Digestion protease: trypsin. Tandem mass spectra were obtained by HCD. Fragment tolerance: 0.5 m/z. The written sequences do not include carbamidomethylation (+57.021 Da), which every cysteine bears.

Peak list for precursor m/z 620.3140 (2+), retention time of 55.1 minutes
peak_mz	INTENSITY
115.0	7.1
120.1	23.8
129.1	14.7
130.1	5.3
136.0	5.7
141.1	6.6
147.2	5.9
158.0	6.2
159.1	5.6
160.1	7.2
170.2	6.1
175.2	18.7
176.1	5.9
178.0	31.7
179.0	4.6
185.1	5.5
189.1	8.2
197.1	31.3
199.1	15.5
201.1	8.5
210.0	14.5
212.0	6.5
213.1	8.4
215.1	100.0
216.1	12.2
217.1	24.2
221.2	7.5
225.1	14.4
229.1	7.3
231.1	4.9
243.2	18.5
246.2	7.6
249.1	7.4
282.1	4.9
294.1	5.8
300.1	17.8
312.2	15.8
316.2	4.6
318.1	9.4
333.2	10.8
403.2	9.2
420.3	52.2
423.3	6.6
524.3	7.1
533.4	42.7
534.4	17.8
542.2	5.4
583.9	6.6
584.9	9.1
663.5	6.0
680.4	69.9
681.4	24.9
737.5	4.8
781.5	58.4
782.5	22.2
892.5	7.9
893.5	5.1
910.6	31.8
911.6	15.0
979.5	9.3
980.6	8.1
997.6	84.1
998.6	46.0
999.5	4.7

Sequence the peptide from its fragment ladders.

Charge 2+ and m/z 620.3140 put the neutral mass of the precursor at 1238.613 Da.

y ladder from the C-terminus, baseline water + proton = 19.018:
y1 175.2: +156.2 = R
y2 246.2: +71.0 = A
y3 333.2: +87.0 = S
y4 420.3: +87.1 = S
y5 533.4: +113.1 = L/I
y6 680.4: +147.0 = F
y7 781.5: +101.1 = T
y8 910.6: +129.1 = E
y9 997.6: +87.0 = S
Delta mass, final y ion to intact peptide (MH+): 242.0 = a gap (could be E + L/I, or K/Q + N, in either order)

That gives (242.0 Da)SETFLSSAR; these steps do not settle the rest. Mass does not tell L from I, so L stands for either.

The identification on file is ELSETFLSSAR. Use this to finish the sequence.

242.0 Da is EL, whose residues add up to 242.127.
Calculated mass 1238.614 Da; observed 1238.613 Da.

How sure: 99%
Fragment matches:
- a2, 215.1
- y9, 997.6
- y6, 680.4
- y7, 781.5
- y4, 420.3
- y9 iso1, 998.6
- y5, 533.4
- y8, 910.6
- y6 iso1, 681.4
- immonium F, 120.1
- y7 iso1, 782.5
- y1, 175.2
- b2, 243.2
- y5 iso1, 534.4
- b3-H2O, 312.2
- y8 iso1, 911.6
- b2-H2O, 225.1
- y3, 333.2
- y9-H2O, 979.5
- y4-NH3, 403.2
- y8-H2O, 892.5
- y2, 246.2
- y2-NH3, 229.1
- y6-NH3, 663.5
- b5-H2O, 542.2
- y3-NH3, 316.2